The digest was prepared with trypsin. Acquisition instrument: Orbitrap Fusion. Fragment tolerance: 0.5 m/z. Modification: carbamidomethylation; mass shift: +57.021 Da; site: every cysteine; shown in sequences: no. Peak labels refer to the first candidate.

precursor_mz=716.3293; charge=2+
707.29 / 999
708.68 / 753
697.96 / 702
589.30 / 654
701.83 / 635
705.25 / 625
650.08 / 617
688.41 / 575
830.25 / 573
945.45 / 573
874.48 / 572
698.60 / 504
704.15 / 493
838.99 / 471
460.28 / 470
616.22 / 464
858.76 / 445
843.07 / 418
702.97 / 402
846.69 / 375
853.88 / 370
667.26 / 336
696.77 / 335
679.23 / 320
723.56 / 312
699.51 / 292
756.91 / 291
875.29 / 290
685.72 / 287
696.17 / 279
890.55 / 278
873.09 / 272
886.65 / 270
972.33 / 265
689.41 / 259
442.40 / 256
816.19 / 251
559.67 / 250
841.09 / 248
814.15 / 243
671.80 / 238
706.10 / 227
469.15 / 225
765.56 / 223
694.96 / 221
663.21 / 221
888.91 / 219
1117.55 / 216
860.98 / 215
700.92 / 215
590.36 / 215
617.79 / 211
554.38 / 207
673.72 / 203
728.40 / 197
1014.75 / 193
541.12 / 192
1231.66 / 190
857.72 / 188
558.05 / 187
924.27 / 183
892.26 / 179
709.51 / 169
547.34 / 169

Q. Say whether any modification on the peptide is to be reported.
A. None to report.

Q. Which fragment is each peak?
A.
460.28	y5
589.30	y6
688.41	y7
874.48	y8
945.45	y9
1117.55	y11
1231.66	y12
616.22	y12^2
972.33	b9
469.15	b5-H2O
541.12	b6-NH3
707.29	precursor-H2O^2
590.36	y6 iso1
689.41	y7 iso1
875.29	y8 iso1

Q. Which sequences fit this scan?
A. AENGDAWVEAGGQK (firm, 99%)

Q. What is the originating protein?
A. Uncharacterized protein (KP509_15G007500, A0A8T2T2F8), residues 149 to 162.

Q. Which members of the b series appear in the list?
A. b9.

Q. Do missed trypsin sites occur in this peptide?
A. It has none.